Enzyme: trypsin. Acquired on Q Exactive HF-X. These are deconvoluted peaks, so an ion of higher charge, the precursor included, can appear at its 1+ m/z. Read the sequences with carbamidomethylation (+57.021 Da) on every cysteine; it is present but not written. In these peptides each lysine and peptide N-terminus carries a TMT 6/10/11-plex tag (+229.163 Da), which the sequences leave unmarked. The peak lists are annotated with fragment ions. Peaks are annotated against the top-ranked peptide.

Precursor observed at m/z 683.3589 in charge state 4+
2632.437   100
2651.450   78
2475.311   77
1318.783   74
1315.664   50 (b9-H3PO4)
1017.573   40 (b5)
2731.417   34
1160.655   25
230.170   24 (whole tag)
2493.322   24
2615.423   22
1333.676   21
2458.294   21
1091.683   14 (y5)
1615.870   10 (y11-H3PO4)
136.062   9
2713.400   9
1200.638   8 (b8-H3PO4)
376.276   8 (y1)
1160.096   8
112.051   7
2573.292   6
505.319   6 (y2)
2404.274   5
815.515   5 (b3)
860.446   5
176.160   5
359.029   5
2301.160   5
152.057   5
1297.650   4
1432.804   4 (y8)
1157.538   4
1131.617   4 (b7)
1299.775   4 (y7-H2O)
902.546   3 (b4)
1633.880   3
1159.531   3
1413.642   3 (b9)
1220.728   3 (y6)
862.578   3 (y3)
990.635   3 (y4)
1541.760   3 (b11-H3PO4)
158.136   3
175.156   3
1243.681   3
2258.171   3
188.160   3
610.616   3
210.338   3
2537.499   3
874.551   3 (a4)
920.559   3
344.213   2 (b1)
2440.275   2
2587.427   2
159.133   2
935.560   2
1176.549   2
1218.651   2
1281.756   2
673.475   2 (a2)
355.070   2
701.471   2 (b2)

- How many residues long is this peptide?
  16 residues long.

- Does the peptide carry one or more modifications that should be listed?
  Yes, phosphorylation on S8.

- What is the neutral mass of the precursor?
  Computed: 2729.406 Da. Method: (m/z − 1.00728) × 4.

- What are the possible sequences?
    NKNSDGGS[+79.9663]DPETQKEK	almost certain, 99%

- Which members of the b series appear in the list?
  b1, b2, b3, b4, b5, b7 and b9.

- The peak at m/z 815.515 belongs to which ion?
  The ion b3 gives the peak at m/z 815.515; it corresponds to the first 3 residues (NKN), charge 1+.

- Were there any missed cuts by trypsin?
  Missed sites: 2, after K2 and K14.